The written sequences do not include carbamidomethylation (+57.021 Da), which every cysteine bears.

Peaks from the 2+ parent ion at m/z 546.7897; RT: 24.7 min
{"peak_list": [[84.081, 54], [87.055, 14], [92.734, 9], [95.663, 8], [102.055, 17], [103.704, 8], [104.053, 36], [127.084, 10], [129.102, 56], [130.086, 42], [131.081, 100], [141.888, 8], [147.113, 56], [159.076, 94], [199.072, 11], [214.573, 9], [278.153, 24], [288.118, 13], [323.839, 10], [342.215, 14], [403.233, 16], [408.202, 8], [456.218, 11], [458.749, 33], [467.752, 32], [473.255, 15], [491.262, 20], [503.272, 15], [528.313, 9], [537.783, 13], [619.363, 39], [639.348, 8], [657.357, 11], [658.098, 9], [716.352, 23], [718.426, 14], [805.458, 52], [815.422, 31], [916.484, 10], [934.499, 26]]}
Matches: {"SAESVKNVMK": "99%"}
Modifications: none
Elemental formula: C45H81N13O16S
Calculated monoisotopic mass: 1091.5645 Da
Bonds covered: 9 of 9
Protein: Malate dehydrogenase (mdh, A0ABM5M028)
Measured neutral mass: 1091.565 Da
Order taken from the database: none
Fragment annotation: 84.081 = imm. K-NH3, 87.055 = imm. N, 102.055 = imm. E, 104.053 = imm. M, 129.102 = y1-H2O, 130.086 = y1-NH3, 131.081 = a2, 147.113 = y1, 159.076 = b2, 278.153 = y2, 288.118 = b3, 342.215 = int(VKN), 403.233 = y7²⁺, 458.749 = y8-H2O²⁺, 467.752 = y8²⁺, 473.255 = y4-H2O, 491.262 = y4, 503.272 = y9²⁺, 537.783 = precursor-H2O²⁺, 619.363 = y5, 716.352 = b7, 718.426 = y6, 805.458 = y7, 815.422 = b8, 916.484 = y8-H2O, 934.499 = y8

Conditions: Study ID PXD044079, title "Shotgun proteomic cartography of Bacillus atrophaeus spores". The biological material was derived from Bacillus atrophaeus ATCC 9372. Experimental condition: strain: ATCC 9372; material: spores; extract: SDS-PAGE single band, trypsin digest. The proteins underwent trypsin digestion. Source instrument: Q Exactive HF.